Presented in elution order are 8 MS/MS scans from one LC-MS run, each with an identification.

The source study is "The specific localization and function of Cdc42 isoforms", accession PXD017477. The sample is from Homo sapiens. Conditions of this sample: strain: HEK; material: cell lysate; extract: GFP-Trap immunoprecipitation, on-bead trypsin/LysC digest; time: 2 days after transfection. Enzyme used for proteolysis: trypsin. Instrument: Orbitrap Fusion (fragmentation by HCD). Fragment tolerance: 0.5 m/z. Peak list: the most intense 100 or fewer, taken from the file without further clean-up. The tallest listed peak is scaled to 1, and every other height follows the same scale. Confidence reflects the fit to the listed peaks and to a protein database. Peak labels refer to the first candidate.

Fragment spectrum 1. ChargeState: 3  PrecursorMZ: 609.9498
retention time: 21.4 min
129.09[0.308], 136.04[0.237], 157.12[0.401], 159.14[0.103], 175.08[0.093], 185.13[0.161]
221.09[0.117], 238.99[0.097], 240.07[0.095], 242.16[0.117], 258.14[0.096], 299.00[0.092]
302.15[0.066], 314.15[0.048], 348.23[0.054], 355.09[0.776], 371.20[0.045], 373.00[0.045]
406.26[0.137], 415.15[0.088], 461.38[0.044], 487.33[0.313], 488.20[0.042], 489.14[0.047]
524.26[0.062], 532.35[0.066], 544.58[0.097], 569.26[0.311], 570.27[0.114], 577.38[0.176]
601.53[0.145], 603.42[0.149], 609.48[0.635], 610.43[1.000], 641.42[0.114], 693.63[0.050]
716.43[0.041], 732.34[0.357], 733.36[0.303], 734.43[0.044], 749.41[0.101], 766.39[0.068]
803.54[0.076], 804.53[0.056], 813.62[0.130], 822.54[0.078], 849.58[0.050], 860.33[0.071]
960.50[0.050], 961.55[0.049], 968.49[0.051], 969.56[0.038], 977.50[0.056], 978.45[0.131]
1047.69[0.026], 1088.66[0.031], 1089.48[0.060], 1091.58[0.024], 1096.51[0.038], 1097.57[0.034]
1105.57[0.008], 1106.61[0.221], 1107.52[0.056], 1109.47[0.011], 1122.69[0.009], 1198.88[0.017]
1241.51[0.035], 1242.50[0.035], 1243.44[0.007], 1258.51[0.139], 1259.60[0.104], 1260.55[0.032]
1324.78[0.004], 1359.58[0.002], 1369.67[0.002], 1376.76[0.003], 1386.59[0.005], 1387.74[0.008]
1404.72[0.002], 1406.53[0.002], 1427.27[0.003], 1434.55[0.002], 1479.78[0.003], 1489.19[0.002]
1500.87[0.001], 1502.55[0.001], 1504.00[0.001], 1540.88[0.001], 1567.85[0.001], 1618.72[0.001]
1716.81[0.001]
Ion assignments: [(157.12, "a(2) or y(1)-18"), (732.34, "y(5)"), (569.26, "y(4)"), (136.04, "immonium Y"), (185.13, "b(2)"), (1258.51, "y(10)"), (406.26, "y(3)"), (175.08, "y(1)"), (822.54, "y(13)^2"), (860.33, "y(6)"), (968.49, "b(9)"), (314.15, "b(3)"), (1096.51, "b(10)"), (969.56, "b(9) 13C"), (1242.50, "b(11)-17"), (1243.44, "b(11)-17 13C"), (1386.59, "y(11)")]
What it could be:
* ALEQKPDDAQYYCQR (90%)

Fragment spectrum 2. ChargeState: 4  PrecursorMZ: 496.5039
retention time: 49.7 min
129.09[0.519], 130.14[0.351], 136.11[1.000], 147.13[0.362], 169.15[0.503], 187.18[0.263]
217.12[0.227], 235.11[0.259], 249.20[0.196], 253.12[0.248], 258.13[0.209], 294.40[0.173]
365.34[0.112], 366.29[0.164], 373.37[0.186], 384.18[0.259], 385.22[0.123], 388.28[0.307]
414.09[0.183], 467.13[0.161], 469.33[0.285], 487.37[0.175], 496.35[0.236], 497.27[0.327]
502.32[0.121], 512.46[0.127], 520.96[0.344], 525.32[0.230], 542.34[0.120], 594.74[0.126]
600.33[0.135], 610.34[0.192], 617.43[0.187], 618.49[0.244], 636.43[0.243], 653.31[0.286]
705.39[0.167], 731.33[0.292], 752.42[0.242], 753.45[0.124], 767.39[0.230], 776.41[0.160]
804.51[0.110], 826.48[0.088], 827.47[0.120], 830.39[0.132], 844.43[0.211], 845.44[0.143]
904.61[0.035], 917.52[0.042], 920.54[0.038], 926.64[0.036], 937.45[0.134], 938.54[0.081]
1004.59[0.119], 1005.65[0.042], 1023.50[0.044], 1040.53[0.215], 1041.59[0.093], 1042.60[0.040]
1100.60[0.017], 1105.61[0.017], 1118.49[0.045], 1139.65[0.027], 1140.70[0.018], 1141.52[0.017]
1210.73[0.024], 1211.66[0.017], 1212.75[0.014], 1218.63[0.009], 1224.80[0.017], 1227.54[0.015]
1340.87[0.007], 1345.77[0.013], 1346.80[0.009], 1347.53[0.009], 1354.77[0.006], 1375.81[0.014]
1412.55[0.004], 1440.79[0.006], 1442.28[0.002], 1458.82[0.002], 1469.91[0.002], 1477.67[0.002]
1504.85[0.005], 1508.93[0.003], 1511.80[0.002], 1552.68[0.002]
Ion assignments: [(136.11, "immonium Y"), (129.09, "y(1)-18"), (147.13, "y(1)"), (520.96, "y(9)^2"), (388.28, "y(3)"), (653.31, "y(5)"), (469.33, "y(8)^2"), (636.43, "y(5)-17"), (752.42, "y(6)"), (525.32, "y(4)"), (217.12, "a(2)"), (1040.53, "y(9)"), (844.43, "b(7)"), (258.13, "y(2)-17"), (249.20, "b(4)^2"), (610.34, "b(5)"), (845.44, "b(7) 13C"), (937.45, "y(8)"), (753.45, "y(6) 13C"), (542.34, "y(14)^3"), (1041.59, "y(9) 13C"), (826.48, "b(7)-18"), (938.54, "y(8) 13C"), (1023.50, "y(9)-17"), (920.54, "y(8)-17"), (926.64, "y(16)-18^2"), (1139.65, "y(10)"), (1210.73, "y(11)"), (1140.70, "y(10) 13C"), (1211.66, "y(11) 13C")]
What it could be:
* LMDHIYAVCGQVQHLQK (90%)

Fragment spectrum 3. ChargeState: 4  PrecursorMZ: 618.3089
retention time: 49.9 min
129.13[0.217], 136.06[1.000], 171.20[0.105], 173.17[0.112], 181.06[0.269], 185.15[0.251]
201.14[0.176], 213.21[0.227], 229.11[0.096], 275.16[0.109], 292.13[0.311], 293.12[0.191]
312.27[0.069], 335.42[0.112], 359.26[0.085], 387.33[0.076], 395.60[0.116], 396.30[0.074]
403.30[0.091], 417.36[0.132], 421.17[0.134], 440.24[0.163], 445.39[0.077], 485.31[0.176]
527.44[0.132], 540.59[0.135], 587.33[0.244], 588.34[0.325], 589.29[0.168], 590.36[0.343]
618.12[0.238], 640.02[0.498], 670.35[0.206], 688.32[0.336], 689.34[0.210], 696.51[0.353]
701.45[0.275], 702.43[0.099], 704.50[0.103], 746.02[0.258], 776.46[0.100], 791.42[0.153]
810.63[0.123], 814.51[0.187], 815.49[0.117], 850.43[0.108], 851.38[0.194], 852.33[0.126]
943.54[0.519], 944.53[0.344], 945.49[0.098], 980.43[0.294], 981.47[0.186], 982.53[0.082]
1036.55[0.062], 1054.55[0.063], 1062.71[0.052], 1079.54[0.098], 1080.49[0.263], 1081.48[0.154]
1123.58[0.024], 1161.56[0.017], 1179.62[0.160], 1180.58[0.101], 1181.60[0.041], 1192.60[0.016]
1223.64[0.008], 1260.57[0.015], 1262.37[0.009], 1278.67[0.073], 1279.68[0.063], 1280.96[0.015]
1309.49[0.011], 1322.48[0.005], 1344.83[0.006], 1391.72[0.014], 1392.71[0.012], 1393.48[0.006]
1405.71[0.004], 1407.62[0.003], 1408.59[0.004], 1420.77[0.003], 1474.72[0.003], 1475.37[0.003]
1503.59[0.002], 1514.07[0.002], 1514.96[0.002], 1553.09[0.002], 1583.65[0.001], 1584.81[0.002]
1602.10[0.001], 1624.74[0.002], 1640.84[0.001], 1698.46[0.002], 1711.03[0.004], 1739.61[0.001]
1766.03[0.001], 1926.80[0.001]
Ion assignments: [(136.06, "immonium Y"), (640.02, "y(12)^2"), (696.51, "y(13)^2"), (590.36, "y(11)^2"), (688.32, "b(6)"), (980.43, "b(8)"), (701.45, "y(19)^3"), (1080.49, "y(10)"), (746.02, "y(14)^2"), (185.15, "b(3)^2"), (587.33, "b(5)"), (129.13, "a(1)"), (670.35, "b(6)-18"), (851.38, "b(7)"), (981.47, "b(8) 13C"), (440.24, "b(4)"), (1179.62, "y(11)"), (1081.48, "y(10) 13C"), (852.33, "b(7) 13C"), (810.63, "y(15)^2"), (850.43, "y(8)"), (1180.58, "y(11) 13C"), (776.46, "y(7)-17"), (1079.54, "b(9)"), (445.39, "y(4)-18"), (1278.67, "y(12)"), (1279.68, "y(12) 13C"), (1192.60, "b(10)"), (1391.72, "y(13)"), (1392.71, "y(13) 13C")]
What it could be:
* RDPAFTYEVIVVDDGSKDQTSK (99%)
Precursor mass error: +1.7 ppm; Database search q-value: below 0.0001; Order not fixed by the main ion series: R1-P3, G15-K22

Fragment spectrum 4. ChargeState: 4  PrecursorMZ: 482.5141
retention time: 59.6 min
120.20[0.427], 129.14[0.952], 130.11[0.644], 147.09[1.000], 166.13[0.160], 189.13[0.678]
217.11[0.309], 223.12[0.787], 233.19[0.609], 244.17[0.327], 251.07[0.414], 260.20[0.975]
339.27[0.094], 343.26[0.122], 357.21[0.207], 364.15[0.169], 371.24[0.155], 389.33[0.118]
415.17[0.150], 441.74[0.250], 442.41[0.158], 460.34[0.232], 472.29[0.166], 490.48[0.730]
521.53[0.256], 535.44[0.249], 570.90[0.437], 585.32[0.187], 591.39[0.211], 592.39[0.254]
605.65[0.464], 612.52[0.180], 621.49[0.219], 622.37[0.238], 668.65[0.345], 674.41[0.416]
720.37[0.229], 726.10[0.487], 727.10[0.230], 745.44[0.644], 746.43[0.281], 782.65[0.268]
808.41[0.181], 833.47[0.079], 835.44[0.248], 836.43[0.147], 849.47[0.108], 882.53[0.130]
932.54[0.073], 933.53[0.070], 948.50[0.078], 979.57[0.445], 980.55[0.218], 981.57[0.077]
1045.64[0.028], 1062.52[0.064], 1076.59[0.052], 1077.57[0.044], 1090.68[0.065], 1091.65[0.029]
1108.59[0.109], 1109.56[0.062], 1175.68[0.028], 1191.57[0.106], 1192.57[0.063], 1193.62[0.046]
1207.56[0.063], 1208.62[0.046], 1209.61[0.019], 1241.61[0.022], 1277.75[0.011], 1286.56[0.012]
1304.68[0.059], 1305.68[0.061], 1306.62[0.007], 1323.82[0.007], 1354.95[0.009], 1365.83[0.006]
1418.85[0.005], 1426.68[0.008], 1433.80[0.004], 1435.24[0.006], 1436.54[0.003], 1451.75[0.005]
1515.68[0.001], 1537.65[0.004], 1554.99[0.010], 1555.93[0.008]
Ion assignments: [(147.09, "y(1)"), (260.20, "y(2)"), (129.14, "y(1)-18"), (490.48, "y(9)^2"), (189.13, "a(2)"), (745.44, "y(7)"), (726.10, "y(13)^2"), (605.65, "y(16)^3"), (979.57, "y(9)"), (570.90, "y(15)^3"), (120.20, "immonium F"), (674.41, "y(6)"), (668.65, "y(12)^2"), (217.11, "b(2)"), (746.43, "y(7) 13C"), (782.65, "y(14)^2"), (441.74, "y(8)^2"), (460.34, "y(4)"), (720.37, "b(6)"), (980.55, "y(9) 13C"), (364.15, "b(3)"), (371.24, "y(3)-18"), (882.53, "y(8)"), (389.33, "y(3)"), (1108.59, "y(10)"), (948.50, "b(8)"), (1090.68, "y(10)-18"), (1207.56, "y(11)"), (1109.56, "y(10) 13C"), (1208.62, "y(11) 13C"), (1091.65, "y(10)-18 13C"), (1045.64, "b(9)")]
What it could be:
* LCFLDKVEPHATIAEIK (90%)

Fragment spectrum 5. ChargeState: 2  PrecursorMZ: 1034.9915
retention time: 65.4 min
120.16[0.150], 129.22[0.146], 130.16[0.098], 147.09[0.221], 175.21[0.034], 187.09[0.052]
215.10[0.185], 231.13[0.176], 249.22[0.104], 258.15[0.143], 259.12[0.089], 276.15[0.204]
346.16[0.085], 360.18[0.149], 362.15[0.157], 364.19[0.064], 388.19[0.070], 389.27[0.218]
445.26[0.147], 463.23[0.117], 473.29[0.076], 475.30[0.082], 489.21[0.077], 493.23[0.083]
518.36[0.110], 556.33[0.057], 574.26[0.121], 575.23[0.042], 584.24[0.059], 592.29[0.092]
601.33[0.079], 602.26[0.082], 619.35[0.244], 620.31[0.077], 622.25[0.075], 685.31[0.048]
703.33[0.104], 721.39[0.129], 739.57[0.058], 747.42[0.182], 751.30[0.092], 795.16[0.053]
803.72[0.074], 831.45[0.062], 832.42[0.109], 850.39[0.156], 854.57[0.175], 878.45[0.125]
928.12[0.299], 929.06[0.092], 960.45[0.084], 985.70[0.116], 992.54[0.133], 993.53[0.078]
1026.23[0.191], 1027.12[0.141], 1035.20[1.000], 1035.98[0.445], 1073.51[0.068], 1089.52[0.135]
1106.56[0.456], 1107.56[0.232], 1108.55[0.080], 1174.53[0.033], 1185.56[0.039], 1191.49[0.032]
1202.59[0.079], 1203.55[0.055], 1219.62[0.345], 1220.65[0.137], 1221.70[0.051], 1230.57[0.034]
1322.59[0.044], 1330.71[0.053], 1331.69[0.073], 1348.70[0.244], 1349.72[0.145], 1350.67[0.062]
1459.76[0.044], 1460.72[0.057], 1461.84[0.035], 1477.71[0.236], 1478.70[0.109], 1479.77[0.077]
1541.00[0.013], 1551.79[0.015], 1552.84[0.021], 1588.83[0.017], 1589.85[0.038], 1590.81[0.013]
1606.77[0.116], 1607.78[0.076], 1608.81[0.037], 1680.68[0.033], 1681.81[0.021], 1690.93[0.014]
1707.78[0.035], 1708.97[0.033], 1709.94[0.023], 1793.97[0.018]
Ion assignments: [(1106.56, "y(9)"), (1219.62, "y(10)"), (928.12, "y(15)^2"), (1348.70, "y(11)"), (619.35, "y(5)"), (1477.71, "y(12)"), (1107.56, "y(9) 13C"), (147.09, "y(1)"), (389.27, "y(3)"), (276.15, "y(2)"), (1026.23, "precursor-18^2"), (215.10, "b(2)"), (747.42, "y(6)"), (854.57, "y(14)^2"), (362.15, "b(3)"), (850.39, "b(7)"), (120.16, "immonium F"), (445.26, "b(4)-18"), (1349.72, "y(11) 13C"), (258.15, "y(2)-18"), (1220.65, "y(10) 13C"), (1089.52, "y(9)-17"), (992.54, "y(8)"), (721.39, "b(6)"), (878.45, "y(7)"), (574.26, "b(5)-18"), (463.23, "b(4)"), (1606.77, "y(13)"), (985.70, "y(16)^2"), (518.36, "y(4)"), (1478.70, "y(12) 13C"), (832.42, "b(7)-18"), (703.33, "b(6)-18"), (592.29, "b(5)"), (602.26, "y(5)-17"), (1202.59, "y(10)-17"), (993.53, "y(8) 13C"), (620.31, "y(5) 13C"), (1607.78, "y(13) 13C"), (1331.69, "y(11)-17"), (739.57, "y(12)^2"), (1460.72, "y(12)-17"), (1203.55, "y(10)-17 13C"), (1330.71, "y(11)-18"), (187.09, "a(2)"), (1459.76, "y(12)-18"), (1322.59, "b(11)"), (1707.78, "y(14)"), (1461.84, "y(12)-17 13C"), (1708.97, "y(14) 13C"), (1680.68, "b(14)"), (1174.53, "b(10)-17"), (1191.49, "b(10)"), (1681.81, "b(14) 13C"), (1793.97, "b(15)"), (1588.83, "y(13)-18"), (1551.79, "b(13)"), (1690.93, "y(14)-17")]
What it could be:
* VDFTEEEINNMKTELEK (99%)
Precursor mass error: +0.7 ppm; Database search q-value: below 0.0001; Order not fixed by the main ion series: none

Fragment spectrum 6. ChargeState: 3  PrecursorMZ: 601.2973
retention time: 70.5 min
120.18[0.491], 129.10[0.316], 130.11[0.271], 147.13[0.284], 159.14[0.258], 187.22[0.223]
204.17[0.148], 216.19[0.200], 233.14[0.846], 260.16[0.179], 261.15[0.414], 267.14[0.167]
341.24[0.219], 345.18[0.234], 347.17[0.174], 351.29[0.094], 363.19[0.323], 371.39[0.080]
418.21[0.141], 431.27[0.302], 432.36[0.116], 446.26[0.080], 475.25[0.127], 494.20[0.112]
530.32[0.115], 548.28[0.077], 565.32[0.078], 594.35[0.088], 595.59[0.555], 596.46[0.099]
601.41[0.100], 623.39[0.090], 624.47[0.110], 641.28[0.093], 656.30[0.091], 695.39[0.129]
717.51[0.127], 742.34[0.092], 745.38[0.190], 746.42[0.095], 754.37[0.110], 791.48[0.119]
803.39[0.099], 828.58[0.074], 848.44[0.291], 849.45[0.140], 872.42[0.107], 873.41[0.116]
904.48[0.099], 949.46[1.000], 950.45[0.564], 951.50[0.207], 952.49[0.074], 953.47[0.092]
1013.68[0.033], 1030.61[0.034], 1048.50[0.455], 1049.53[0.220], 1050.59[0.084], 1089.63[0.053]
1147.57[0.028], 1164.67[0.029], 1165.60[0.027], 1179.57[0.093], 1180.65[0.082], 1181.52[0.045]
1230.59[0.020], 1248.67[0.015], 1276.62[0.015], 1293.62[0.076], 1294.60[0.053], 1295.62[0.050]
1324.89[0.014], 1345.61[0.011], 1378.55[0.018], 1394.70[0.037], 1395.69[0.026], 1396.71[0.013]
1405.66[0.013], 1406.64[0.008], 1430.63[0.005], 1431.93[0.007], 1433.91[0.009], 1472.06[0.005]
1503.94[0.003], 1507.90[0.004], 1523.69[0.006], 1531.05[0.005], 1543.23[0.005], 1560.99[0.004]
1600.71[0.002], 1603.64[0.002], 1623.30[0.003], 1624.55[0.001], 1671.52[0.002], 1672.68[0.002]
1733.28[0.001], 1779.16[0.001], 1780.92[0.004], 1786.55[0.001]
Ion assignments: [(949.46, "y(8)"), (233.14, "a(2)"), (950.45, "y(8) 13C"), (595.59, "precursor-18^3"), (120.18, "immonium F"), (1048.50, "y(9)"), (261.15, "b(2)"), (129.10, "y(1)-18"), (431.27, "y(3)"), (848.44, "y(7)"), (147.13, "y(1)"), (1049.53, "y(9) 13C"), (216.19, "y(3)^2"), (745.38, "y(6)"), (418.21, "b(7)-18^2"), (849.45, "y(7) 13C"), (475.25, "y(8)^2"), (432.36, "y(3) 13C"), (530.32, "y(4)"), (754.37, "b(6)"), (746.42, "y(6) 13C"), (1179.57, "y(10)"), (641.28, "y(5)-17"), (623.39, "b(5)"), (1180.65, "y(10) 13C"), (1293.62, "y(11)"), (828.58, "b(14)^2"), (1294.60, "y(11) 13C"), (1394.70, "y(12)"), (1030.61, "y(9)-18"), (1395.69, "y(12) 13C")]
What it could be:
* IFFTNMVTCSQVHFK (90%)

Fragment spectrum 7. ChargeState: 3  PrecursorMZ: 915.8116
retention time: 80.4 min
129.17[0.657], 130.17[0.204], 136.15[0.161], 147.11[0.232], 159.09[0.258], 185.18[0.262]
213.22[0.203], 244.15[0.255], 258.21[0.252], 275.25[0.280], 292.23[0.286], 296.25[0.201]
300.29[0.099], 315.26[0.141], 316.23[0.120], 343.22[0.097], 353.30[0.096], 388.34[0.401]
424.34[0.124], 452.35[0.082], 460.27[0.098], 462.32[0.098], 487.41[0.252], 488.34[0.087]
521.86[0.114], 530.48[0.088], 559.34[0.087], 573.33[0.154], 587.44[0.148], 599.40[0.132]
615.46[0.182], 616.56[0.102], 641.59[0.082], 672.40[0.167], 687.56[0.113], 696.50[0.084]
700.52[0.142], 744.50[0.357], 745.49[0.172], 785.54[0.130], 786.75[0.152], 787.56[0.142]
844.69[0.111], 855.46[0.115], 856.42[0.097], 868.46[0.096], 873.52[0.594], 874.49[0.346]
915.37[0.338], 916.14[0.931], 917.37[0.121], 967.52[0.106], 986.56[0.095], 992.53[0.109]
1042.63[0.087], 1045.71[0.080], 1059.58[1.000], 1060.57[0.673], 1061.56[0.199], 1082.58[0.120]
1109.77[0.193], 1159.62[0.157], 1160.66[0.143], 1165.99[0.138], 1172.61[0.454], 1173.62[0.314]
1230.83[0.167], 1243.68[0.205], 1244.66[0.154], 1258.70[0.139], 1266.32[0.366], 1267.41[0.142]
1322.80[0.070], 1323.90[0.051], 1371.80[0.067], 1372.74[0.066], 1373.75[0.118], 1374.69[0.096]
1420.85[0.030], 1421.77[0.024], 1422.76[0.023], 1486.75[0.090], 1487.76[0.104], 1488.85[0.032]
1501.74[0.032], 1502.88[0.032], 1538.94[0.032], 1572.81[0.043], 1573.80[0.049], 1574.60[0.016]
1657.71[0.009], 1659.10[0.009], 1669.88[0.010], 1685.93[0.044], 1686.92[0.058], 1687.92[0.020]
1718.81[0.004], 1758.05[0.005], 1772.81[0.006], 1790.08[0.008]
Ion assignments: [(1059.58, "y(8)"), (1060.57, "y(8) 13C"), (129.17, "y(1)-18"), (873.52, "y(7)"), (1172.61, "y(9)"), (388.34, "y(3)"), (744.50, "y(6)"), (874.49, "y(7) 13C"), (1173.62, "y(9) 13C"), (292.23, "b(2)"), (275.25, "y(2)"), (159.09, "immonium W"), (487.41, "y(4)"), (258.21, "y(2)-17"), (147.11, "y(1)"), (1243.68, "y(10)"), (615.46, "y(5)"), (745.49, "y(6) 13C"), (136.15, "immonium Y"), (1159.62, "b(10)"), (1244.66, "y(10) 13C"), (587.44, "b(5)"), (1160.66, "b(10) 13C"), (700.52, "b(6)"), (1258.70, "b(11)"), (1373.75, "b(12)"), (687.56, "b(12)^2"), (1487.76, "y(12) 13C"), (1374.69, "b(12) 13C"), (1486.75, "y(12)"), (530.48, "y(8)^2"), (1042.63, "y(8)-17"), (1371.80, "y(11)"), (1372.74, "y(11) 13C"), (1573.80, "b(14) 13C"), (1685.93, "b(15)"), (1572.81, "b(14)"), (1501.74, "b(13)"), (1502.88, "b(13) 13C")]
What it could be:
* YKPVVLTDDQVDQALWEEQVLQK isolated at M+1 (90%)
Order not fixed by the main ion series: Y1-K2, P3-V5, T7-Q10

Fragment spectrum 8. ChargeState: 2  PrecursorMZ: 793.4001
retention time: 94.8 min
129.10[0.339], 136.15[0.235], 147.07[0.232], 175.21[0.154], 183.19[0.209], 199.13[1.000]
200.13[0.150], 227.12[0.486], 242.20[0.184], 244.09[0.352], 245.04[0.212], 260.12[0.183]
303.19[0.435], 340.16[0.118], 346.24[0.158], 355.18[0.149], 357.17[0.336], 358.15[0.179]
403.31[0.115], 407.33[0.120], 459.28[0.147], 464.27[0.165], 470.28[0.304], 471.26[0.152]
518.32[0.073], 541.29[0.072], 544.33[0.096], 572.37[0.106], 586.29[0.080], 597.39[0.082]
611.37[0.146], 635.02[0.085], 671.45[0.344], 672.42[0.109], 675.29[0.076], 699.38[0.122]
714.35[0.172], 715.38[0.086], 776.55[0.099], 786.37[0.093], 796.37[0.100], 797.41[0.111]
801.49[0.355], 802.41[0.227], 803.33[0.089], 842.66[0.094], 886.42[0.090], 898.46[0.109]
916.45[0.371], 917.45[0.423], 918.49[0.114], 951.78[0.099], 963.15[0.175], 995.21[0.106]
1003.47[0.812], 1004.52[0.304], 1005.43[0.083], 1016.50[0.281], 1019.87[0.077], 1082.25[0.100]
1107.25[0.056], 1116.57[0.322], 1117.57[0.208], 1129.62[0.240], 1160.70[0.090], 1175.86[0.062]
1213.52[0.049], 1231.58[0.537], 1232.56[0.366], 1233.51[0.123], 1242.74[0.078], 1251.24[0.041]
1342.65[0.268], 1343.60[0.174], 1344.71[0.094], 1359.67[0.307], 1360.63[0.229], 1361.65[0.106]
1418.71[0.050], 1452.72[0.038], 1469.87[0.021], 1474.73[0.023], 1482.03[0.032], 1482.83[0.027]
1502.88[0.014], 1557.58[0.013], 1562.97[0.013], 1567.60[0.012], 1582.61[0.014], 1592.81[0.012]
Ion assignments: [(199.13, "a(2)"), (1003.47, "y(9)"), (1231.58, "y(11)"), (227.12, "b(2)"), (916.45, "y(8)"), (1232.56, "y(11) 13C"), (801.49, "y(7)"), (671.45, "y(12)-18^2"), (129.10, "y(1)-18"), (1116.57, "y(10)"), (1359.67, "y(12)"), (470.28, "b(4)"), (1004.52, "y(9) 13C"), (1342.65, "y(12)-17"), (147.07, "y(1)"), (1360.63, "y(12) 13C"), (802.41, "y(7) 13C"), (1117.57, "y(10) 13C"), (242.20, "y(2)-18"), (260.12, "y(2)"), (1343.60, "y(12)-17 13C"), (714.35, "y(6)"), (464.27, "y(4)"), (355.18, "b(3)"), (611.37, "y(5)"), (407.33, "y(3)"), (898.46, "y(8)-18"), (715.38, "y(6) 13C"), (1213.52, "y(11)-18")]
What it could be:
* IIQDLSDSCFGFLK (90%)